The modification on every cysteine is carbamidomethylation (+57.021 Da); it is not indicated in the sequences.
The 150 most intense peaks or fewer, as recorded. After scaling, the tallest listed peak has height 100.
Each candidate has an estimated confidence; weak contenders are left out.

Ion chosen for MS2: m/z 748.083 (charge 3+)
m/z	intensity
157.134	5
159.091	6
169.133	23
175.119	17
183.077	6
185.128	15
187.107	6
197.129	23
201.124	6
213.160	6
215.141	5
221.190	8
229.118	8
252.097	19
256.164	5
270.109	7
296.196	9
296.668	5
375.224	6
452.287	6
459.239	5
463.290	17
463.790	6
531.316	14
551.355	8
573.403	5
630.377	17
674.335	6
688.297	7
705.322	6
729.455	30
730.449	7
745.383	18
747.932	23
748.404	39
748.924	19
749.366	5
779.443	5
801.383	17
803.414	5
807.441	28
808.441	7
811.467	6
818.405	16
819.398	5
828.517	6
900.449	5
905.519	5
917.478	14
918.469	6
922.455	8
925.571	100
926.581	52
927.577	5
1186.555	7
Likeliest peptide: LADNGYALVEASLPVVVGVVEK [high]
Formula: C102H168N24O32; Calculated mass: 2241.2256 Da; Intensity explained: 61%; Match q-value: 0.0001; Source protein: Electron transfer flavoprotein subunit beta (fixA, Q0RDG6); Protein's organism: Frankia alni; Neutral mass: 2241.227 Da; Order taken from the database: L1-A2, D3-A7, E10-L13, G18-V19, V20-K22
Assigned peaks:
ion	m/z
a2	157.134
int(PV-CO)	169.133
b2	185.128
int(PV)	197.129
int(SL)	201.124
int(LV)	213.160
int(VE)	229.118
int(VVG)	256.164
int(PVV)	296.196
y3	375.224
int(PVVVG)	452.287
y9++	463.290
y9++ M+1	463.790
y5	531.316
int(PVVVGV)	551.355
y6	630.377
b7-NH3	688.297
b7	705.322
y7	729.455
b8-NH3	801.383
b8	818.405
y8	828.517
b9-NH3	900.449
b9	917.478
y9	925.571
y9 M+1	926.581
y9 M+2	927.577
b12-H2O	1186.555

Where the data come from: organism=Frankia alni ACN14a. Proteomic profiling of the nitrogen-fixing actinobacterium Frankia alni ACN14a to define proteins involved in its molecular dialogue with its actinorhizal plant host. Conditions of this sample: strain: ACN14a. Digestion was done with trypsin. Spectra from Q Exactive.